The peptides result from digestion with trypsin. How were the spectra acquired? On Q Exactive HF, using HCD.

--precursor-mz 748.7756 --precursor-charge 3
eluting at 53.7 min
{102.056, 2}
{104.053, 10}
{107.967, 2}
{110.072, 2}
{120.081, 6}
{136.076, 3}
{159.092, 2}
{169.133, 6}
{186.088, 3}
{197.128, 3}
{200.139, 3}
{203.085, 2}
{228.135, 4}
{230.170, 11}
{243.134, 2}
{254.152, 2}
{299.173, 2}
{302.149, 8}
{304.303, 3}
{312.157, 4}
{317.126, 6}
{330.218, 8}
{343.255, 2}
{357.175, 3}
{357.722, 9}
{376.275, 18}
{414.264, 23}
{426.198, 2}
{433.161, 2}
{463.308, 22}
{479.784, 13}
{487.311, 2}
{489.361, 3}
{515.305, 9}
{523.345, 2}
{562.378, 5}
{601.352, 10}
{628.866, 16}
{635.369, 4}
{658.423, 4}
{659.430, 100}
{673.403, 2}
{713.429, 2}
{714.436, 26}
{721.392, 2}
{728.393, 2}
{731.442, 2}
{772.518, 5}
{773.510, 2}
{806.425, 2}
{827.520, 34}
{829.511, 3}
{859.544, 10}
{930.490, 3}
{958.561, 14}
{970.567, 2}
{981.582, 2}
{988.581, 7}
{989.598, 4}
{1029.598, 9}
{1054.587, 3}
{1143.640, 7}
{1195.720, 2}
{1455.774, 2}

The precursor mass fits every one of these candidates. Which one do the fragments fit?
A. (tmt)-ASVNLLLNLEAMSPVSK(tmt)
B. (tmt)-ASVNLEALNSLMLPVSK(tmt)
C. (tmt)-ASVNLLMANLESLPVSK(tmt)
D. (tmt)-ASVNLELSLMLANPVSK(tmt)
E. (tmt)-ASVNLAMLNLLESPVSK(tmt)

C.

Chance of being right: 99%
Assigned peaks: 102.06 imm E | 104.05 imm M | 169.13 int. PV-CO | 186.09 int. AN | 197.13 int. PV | 200.14 int. NL-CO | 203.09 int. MA | 228.14 int. NL | 230.17 whole tag | 243.13 int. LE | 299.17 int. ANL | 317.13 int. MAN | 330.22 y4++ | 357.18 int. NLE | 376.28 y1 | 463.31 y2 | 487.31 b3 | 562.38 y3 | 601.35 b4 | 635.37 y10-NH3++ | 659.43 y4 | 714.44 b5 | 772.52 y5 | 827.52 b6 | 859.54 y6 | 958.56 b7 | 988.58 y7 | 1029.60 b8 | 1143.64 b9 | 1455.77 b12-NH3